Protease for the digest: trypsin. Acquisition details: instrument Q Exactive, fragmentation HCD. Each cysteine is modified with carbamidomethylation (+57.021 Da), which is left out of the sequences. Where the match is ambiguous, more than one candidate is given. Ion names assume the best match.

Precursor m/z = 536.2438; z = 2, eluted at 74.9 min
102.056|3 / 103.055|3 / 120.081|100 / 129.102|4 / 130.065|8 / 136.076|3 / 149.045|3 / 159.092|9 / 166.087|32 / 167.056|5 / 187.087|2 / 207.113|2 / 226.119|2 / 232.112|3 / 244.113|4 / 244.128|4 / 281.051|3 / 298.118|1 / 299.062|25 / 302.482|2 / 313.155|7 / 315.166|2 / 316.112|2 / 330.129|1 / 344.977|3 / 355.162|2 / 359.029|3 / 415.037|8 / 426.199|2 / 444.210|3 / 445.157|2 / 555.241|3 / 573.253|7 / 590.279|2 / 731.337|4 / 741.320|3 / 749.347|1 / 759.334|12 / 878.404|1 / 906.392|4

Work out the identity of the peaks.
* 102.056 = imm. E
* 120.081 = imm. F
* 159.092 = imm. W
* 166.087 = y1
* 226.119 = b2-H2O
* 244.128 = b2
* 313.155 = y2
* 315.166 = b3
* 316.112 = internal DAE
* 330.129 = internal AEE
* 426.199 = b4-H2O
* 444.210 = b4
* 445.157 = internal DAEE
* 555.241 = b5-H2O
* 573.253 = b5
* 731.337 = a6
* 741.320 = b6-H2O
* 759.334 = b6
* 878.404 = a7
* 906.392 = b7

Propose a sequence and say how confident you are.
{"KDAEEWFF": "almost certain"}

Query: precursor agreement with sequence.
Error +2.0 ppm vs. calculated m/z 536.2427.